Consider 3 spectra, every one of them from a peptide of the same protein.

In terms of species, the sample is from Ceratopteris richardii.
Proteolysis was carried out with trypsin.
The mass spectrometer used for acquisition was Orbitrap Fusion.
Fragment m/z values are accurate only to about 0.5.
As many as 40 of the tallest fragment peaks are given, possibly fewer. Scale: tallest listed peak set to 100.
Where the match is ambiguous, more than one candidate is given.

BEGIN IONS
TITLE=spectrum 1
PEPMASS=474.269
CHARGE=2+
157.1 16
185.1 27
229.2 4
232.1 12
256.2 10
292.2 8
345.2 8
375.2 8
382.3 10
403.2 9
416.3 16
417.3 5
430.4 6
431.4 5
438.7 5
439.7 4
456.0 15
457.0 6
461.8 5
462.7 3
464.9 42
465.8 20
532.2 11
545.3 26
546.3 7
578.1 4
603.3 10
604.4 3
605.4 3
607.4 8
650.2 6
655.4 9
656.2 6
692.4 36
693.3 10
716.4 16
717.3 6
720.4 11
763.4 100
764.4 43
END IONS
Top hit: AIAFEALGR
Certainty: 99%
Alternative assignments: none close
Annotation:
* 157.1 = a2 or y1-H2O
* 185.1 = b2
* 232.1 = y2
* 256.2 = b3
* 345.2 = y3
* 375.2 = a4
* 382.3 = y7++
* 403.2 = b4
* 416.3 = y4
* 417.3 = y4 isotope
* 438.7 = y8++
* 464.9 = p-H2O++
* 532.2 = b5
* 545.3 = y5
* 546.3 = y5 isotope
* 603.3 = b6
* 604.4 = b6 isotope
* 692.4 = y6
* 693.3 = y6 isotope
* 716.4 = b7
* 717.3 = b7 isotope
* 763.4 = y7
* 764.4 = y7 isotope

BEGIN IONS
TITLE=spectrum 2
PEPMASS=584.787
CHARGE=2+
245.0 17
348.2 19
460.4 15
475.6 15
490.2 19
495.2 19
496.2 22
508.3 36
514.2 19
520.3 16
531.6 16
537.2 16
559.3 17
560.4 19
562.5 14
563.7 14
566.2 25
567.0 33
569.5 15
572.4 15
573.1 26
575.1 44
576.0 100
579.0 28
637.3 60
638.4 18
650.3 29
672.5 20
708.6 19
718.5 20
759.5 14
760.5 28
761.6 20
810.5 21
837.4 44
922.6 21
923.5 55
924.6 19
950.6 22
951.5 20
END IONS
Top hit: MSLSLFEDAR
Certainty: 99%
Alternative assignments: none close
Annotation:
* 490.2 = y4
* 514.2 = b5-H2O
* 576.0 = p-H2O++
* 637.3 = y5
* 638.4 = y5 isotope
* 837.4 = y7
* 923.5 = b8
* 924.6 = b8 isotope
* 950.6 = y8

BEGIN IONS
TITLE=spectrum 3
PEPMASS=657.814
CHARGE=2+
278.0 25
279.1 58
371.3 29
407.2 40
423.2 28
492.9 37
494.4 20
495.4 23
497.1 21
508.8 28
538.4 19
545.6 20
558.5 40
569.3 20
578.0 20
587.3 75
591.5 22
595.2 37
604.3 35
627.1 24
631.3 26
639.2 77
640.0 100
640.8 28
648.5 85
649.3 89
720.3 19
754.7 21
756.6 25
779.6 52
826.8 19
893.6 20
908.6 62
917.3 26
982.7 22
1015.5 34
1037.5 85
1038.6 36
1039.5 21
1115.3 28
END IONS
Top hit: NYEEALTAFEK
Certainty: 98%
Alternative assignments: none close
Annotation:
* 278.0 = b2
* 407.2 = b3
* 423.2 = y3
* 494.4 = y4
* 595.2 = y5
* 648.5 = p-H2O++
* 720.3 = b6
* 779.6 = y7
* 908.6 = y8
* 1037.5 = y9
* 1038.6 = y9 isotope

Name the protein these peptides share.
Tetratricopeptide repeat protein (KP509_03G050100, A0A8T2UZV5).

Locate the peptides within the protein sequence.
MSLSLFEDAR (124-133), AIAFEALGR (154-162), NYEEALTAFEK (196-206).

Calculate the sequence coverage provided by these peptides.
A total of 30 of 309 residues (10%).